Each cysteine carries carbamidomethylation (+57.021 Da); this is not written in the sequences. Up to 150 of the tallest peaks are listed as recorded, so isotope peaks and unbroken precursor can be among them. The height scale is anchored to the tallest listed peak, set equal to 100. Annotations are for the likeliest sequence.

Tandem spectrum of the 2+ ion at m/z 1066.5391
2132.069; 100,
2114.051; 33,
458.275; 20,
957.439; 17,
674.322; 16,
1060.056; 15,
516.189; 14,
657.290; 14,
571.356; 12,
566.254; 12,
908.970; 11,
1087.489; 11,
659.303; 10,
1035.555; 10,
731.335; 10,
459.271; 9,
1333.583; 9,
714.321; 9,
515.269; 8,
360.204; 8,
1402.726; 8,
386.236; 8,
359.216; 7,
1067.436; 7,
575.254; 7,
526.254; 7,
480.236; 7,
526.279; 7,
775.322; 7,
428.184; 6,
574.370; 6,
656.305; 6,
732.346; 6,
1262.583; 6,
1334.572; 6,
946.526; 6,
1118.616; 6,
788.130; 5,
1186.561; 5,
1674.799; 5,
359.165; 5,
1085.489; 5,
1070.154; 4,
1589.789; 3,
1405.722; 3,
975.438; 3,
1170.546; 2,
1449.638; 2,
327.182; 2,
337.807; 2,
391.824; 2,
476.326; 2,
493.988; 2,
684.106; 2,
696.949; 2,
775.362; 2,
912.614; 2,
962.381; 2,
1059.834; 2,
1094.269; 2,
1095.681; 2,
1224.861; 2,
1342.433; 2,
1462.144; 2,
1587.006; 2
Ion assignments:
* 458.275 = y4
* 526.254 = b5-NH3
* 571.356 = y5
* 656.305 = b6-H2O
* 657.290 = b6-NH3
* 674.322 = b6
* 714.321 = b7-NH3
* 731.335 = b7
* 946.526 = y8
* 957.439 = b9
* 1085.489 = b11
* 1118.616 = y10
* 1186.561 = b12
* 1333.583 = b13
* 1589.789 = y15
* 1674.799 = b16
* 2132.069 = precursor
Suggested sequence: VSNIEMGPEGATFDIIVSPR
Match confidence: strong, 90%
Mass error: +0.8 ppm; Intensity explained: 46%; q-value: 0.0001; Protein: UDP-N-acetylmuramate--L-alanine ligase (murC, B8H086); Measured neutral mass: 2131.064 Da

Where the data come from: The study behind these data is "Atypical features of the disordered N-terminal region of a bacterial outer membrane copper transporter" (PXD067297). Sample species: Caulobacter vibrioides NA1000. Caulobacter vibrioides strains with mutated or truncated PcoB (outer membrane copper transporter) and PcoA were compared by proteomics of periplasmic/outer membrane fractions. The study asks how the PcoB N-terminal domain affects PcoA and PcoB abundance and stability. Conditions of this sample: strain: NA1000; medium: PYE. enzyme=trypsin. Acquisition was done on timsTOF Pro.